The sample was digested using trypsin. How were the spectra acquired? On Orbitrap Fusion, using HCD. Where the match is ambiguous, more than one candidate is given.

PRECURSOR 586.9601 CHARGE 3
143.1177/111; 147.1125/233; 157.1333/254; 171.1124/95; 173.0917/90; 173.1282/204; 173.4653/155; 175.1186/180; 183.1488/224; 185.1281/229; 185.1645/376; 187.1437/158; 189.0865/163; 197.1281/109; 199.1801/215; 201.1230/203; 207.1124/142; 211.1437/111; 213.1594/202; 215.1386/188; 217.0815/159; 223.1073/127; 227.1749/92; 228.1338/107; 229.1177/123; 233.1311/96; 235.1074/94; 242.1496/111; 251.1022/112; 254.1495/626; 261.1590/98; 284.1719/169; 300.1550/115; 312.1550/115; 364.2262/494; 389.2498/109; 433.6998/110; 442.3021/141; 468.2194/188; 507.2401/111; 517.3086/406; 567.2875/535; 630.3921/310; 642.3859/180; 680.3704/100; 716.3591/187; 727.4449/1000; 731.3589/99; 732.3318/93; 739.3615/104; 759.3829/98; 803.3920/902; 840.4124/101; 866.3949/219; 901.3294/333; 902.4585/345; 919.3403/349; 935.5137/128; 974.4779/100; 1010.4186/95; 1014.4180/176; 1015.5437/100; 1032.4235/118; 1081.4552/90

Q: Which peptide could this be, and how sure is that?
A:
* SEEYHDGTIPLQTLR [99%]

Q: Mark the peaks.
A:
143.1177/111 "n/a"; 147.1125/233 "n/a"; 157.1333/254 "n/a"; 171.1124/95 "n/a"; 173.0917/90 "n/a"; 173.1282/204 "n/a"; 173.4653/155 "n/a"; 175.1186/180 "y1"; 183.1488/224 "n/a"; 185.1281/229 "n/a"; 185.1645/376 "n/a"; 187.1437/158 "n/a"; 189.0865/163 "a2"; 197.1281/109 "n/a"; 199.1801/215 "n/a"; 201.1230/203 "n/a"; 207.1124/142 "n/a"; 211.1437/111 "n/a"; 213.1594/202 "n/a"; 215.1386/188 "n/a"; 217.0815/159 "b2"; 223.1073/127 "n/a"; 227.1749/92 "n/a"; 228.1338/107 "n/a"; 229.1177/123 "n/a"; 233.1311/96 "n/a"; 235.1074/94 "n/a"; 242.1496/111 "n/a"; 251.1022/112 "n/a"; 254.1495/626 "n/a"; 261.1590/98 "n/a"; 284.1719/169 "n/a"; 300.1550/115 "n/a"; 312.1550/115 "n/a"; 364.2262/494 "y6 2+"; 389.2498/109 "y3"; 433.6998/110 "n/a"; 442.3021/141 "n/a"; 468.2194/188 "n/a"; 507.2401/111 "n/a"; 517.3086/406 "y4"; 567.2875/535 "n/a"; 630.3921/310 "y5"; 642.3859/180 "n/a"; 680.3704/100 "n/a"; 716.3591/187 "n/a"; 727.4449/1000 "y6"; 731.3589/99 "n/a"; 732.3318/93 "n/a"; 739.3615/104 "n/a"; 759.3829/98 "n/a"; 803.3920/902 "n/a"; 840.4124/101 "n/a"; 866.3949/219 "n/a"; 901.3294/333 "b8-H2O"; 902.4585/345 "n/a"; 919.3403/349 "b8"; 935.5137/128 "n/a"; 974.4779/100 "n/a"; 1010.4186/95 "n/a"; 1014.4180/176 "b9-H2O"; 1015.5437/100 "n/a"; 1032.4235/118 "b9"; 1081.4552/90 "n/a"

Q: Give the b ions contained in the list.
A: b2, b8 and b9.